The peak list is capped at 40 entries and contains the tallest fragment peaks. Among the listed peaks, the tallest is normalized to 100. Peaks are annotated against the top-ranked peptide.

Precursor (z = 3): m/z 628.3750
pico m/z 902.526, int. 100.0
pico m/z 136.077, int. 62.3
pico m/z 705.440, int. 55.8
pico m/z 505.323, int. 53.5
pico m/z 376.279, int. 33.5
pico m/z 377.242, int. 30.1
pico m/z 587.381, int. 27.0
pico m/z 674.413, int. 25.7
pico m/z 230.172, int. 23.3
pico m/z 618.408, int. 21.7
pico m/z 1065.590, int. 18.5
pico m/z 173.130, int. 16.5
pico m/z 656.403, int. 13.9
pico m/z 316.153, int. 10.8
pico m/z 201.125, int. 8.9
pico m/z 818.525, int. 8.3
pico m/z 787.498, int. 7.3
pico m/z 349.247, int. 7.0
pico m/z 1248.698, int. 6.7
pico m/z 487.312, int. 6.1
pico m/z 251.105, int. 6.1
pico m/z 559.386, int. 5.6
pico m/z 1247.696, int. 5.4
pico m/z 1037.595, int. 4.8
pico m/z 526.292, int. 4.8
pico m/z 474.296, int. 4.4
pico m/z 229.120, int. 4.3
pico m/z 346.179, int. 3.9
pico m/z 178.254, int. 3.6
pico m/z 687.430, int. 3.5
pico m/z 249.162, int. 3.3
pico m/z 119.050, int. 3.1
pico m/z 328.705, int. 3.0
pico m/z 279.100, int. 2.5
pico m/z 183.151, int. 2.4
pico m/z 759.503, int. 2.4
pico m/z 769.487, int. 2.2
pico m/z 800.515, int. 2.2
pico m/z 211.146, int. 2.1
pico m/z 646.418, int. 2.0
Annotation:
* 376.279 = y1 +K[TMT6plex]
* 505.323 = y2 +E
* 618.408 = y3 +L
* 705.440 = y4 +S
* 818.525 = y5 +L
* 377.242 = b1 +[TMT6plex]-F
* 474.296 = b2 +P
* 587.381 = b3 +I
* 674.413 = b4 +S
* 787.498 = b5 +L
* 902.526 = b6 +D
* 1065.590 = b7 +Y
* 487.312 = y2-H2O
* 687.430 = y4-H2O
* 800.515 = y5-H2O
* 656.403 = b4-H2O
* 769.487 = b5-H2O
* 1247.696 = b9-H2O
* 349.247 = a1
* 559.386 = a3
* 646.418 = a4
* 759.503 = a5
* 1037.595 = a7
* 173.130 = internal-IS-CO
* 183.151 = internal-PI-CO
* 201.125 = internal-IS
* 211.146 = internal-PI
* 229.120 = internal-LD
* 251.105 = internal-DY-CO
* 279.100 = internal-DY
* 316.153 = internal-SLD
* 526.292 = internal-PISLD
* 136.077 = imm(Y)
* 230.172 = cleaved tag
* 1248.698 = b9-H2O M+1
Proposed peptide: [TMT6plex]-FPISLDYLSLEK[TMT6plex], probability 0.99
Modifications: a TMT 6/10/11-plex tag on the N-terminus and a TMT 6/10/11-plex tag on K12
Calculated mass: 1882.0857 Da
Error: +9.2 ppm
Explained intensity: 97%
Bonds covered: 11 of 11
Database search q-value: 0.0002
Organism: Desulfitobacterium hafniense
Stretches of unproven order: none

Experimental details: This one is from Desulfitobacterium hafniense DCB-2. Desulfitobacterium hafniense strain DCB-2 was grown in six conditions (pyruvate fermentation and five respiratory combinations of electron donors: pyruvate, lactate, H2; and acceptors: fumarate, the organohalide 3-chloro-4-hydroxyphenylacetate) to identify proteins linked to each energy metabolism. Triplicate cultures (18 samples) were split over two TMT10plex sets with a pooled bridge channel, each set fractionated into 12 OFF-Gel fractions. Conditions of this sample: strain: DCB-2; material: cells; extract: OFF-Gel peptide fraction; fraction: 02. Digested with trypsin. Setup: Orbitrap Fusion Lumos, HCD.